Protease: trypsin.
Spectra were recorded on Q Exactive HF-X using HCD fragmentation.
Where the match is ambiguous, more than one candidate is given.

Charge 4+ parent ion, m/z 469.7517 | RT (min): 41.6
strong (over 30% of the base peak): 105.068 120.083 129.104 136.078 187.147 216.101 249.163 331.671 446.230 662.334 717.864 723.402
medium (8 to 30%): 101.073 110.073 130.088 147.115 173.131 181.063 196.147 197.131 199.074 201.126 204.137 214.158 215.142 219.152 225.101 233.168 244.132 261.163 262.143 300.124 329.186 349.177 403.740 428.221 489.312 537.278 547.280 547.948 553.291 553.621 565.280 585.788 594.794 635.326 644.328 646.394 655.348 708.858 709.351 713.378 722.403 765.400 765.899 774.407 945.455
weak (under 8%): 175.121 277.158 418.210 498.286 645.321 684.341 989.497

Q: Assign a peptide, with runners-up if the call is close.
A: LSQIFVDKFNHTPSDK
Est. probability: 99%
Also possible: nothing close

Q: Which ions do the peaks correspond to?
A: immonium Q at 101.073; immonium H at 110.073; immonium F at 120.083; y1-H2O at 129.104; y1-NH3 at 130.088; y1 at 147.115; a2 at 173.131; b2 at 201.126; y2-H2O at 244.132; y2 at 262.143; int(PSD) at 300.124; b3 at 329.186; y3 at 349.177; y4-H2O at 428.221; y4 at 446.230; y9++ at 537.278; y5 at 547.280; y10-H2O++ at 585.788; y10++ at 594.794; y11-H2O++ at 635.326; y11++ at 644.328; y6 at 684.341; y12-H2O++ at 708.858; y12-NH3++ at 709.351; y12++ at 717.864; y13-H2O++ at 765.400; y13-NH3++ at 765.899; y13++ at 774.407; y8 at 945.455

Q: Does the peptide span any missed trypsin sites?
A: 1 missed, following K8.

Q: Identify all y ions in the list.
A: y1, y2, y3, y4, y5, y6, y8, y9, y10, y11, y12 and y13.

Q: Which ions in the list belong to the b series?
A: b2 and b3.